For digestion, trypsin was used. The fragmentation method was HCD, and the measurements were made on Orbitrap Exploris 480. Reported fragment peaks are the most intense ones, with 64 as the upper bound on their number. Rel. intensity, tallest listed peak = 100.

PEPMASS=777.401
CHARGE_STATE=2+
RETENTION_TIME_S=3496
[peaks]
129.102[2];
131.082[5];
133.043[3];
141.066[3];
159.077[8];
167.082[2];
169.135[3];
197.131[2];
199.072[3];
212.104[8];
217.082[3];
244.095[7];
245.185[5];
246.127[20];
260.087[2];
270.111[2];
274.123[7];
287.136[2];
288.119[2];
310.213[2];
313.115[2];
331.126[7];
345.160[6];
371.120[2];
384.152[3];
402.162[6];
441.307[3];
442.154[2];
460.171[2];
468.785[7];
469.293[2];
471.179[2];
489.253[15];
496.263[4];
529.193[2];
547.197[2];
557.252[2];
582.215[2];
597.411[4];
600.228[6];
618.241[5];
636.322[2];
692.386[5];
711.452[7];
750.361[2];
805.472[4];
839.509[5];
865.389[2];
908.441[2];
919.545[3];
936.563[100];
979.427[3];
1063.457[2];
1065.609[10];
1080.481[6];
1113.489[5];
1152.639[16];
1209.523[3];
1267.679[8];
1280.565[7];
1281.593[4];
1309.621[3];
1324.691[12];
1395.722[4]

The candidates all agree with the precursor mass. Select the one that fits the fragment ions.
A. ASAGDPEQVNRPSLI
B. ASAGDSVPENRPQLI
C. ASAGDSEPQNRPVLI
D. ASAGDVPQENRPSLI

Which one? C, ASAGDSEPQNRPVLI. The matched b and y ions number 9 for A, 10 for B, 19 for C and 9 for D.

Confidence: high, 99%
Ions assigned: 131.08 = a2 | 141.07 = b2-H2O | 159.08 = b2 | 169.14 = internal PV-CO | 197.13 = internal PV | 199.07 = internal SE-H2O | 212.10 = b3-H2O | 217.08 = internal SE | 244.10 = internal AGD | 245.19 = y2 | 260.09 = internal GDS | 287.14 = b4 | 310.21 = internal PVL | 331.13 = internal SAGD | 384.15 = b5-H2O | 402.16 = b5 | 441.31 = y4 | 468.79 = y8 2+ | 471.18 = b6-H2O | 496.26 = internal PQNR | 557.25 = b11 2+ | 597.41 = y5 | 600.23 = b7-H2O | 618.24 = b7 | 692.39 = internal PQNRPV | 711.45 = y6 | 839.51 = y7 | 919.55 = y8-NH3 | 936.56 = y8 | 1065.61 = y9 | 1113.49 = b11 | 1152.64 = y10 | 1267.68 = y11 | 1309.62 = b13 | 1324.69 = y12 | 1395.72 = y13